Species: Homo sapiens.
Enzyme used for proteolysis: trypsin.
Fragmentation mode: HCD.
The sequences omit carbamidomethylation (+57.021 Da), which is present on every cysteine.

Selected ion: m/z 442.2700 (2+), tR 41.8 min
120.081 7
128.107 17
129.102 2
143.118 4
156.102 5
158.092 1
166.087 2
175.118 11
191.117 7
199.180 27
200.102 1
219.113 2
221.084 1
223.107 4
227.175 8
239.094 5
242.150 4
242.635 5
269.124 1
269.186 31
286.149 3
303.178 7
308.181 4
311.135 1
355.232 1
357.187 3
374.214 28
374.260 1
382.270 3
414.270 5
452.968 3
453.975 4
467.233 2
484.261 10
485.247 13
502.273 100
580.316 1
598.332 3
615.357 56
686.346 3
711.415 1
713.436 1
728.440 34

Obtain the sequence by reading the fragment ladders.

The uncharged mass of the precursor at m/z 442.2700 (2+) is 882.525 Da.

The y ions, taken from the C-terminus, build up from water plus a proton (19.018):
y1 175.118: +156.100 = R
y2 303.178: +128.060 = Q
y3 374.214: +71.036 = A
y4 502.273: +128.059 = Q
y5 615.357: +113.084 = L/I
y6 728.440: +113.083 = L/I
Remaining mass between the last y ion and MH+: 155.09 = L/I with the terminal +42.01

From the N-terminus, the b series, with one proton (1.007) as its origin:
b1 156.102: +155.095 = L/I with the terminal +42.01
b2 269.186: +113.084 = L/I
b3 382.270: +113.084 = L/I

The peptide assignment is (ac)-ILIQAQR, for which the calculated mass is 882.529 Da. These steps cannot tell L from I.

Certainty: 98%
Fragment matches: 502.273 = y4, 615.357 = y5, 728.440 = y6, 269.186 = b2, 374.214 = y3, 199.180 = int(LI-CO), 128.107 = a1, 485.247 = y4-NH3, 175.118 = y1, 484.261 = y4-H2O, 227.175 = int(LI), 303.178 = y2, 156.102 = b1, 242.150 = int(IQ), 308.181 = y5++, 286.149 = y2-NH3, 382.270 = b3, 357.187 = y3-NH3, 598.332 = y5-NH3, 711.415 = y6-NH3, 158.092 = y1-NH3, 200.102 = int(QA), 355.232 = int(LIQ)